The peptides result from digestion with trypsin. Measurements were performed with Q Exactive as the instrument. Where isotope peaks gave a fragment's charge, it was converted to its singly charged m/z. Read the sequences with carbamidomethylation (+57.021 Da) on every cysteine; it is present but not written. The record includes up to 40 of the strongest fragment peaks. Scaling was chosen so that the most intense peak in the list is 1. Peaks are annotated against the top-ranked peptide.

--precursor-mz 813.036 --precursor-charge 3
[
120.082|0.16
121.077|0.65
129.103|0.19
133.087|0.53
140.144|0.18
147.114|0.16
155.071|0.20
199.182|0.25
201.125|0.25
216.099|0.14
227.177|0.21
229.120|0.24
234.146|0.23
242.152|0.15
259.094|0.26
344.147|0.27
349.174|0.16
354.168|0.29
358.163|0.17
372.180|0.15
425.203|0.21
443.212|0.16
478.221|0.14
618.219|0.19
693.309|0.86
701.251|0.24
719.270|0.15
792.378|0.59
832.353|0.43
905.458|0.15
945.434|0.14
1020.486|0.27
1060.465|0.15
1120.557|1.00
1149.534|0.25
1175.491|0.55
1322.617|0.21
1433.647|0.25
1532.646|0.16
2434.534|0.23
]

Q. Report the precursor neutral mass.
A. In daltons, 2436.086, from (m/z − 1.00728) × 3.

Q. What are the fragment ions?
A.
* 693.31 = y6
* 792.38 = y7
* 1175.49 = b11
* 832.35 = b8
* 344.15 = int LDD
* 1020.49 = y9
* 201.13 = int LD-CO
* 199.18 = int LL-CO
* 1149.53 = y10
* 229.12 = int LD
* 701.25 = b7-H2O
* 234.15 = y2
* 227.18 = int LL
* 129.10 = y1-H2O
* 618.22 = b6
* 358.16 = int DIE
* 147.11 = y1
* 1532.65 = b14
* 349.17 = y3
* 905.46 = y8
* 719.27 = b7
* 1060.47 = b10
* 216.10 = int SQ
* 478.22 = y4
* 945.43 = b9

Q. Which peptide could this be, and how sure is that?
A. PSASCDTLLDDIEDIVSQEDSK
How sure: 0.99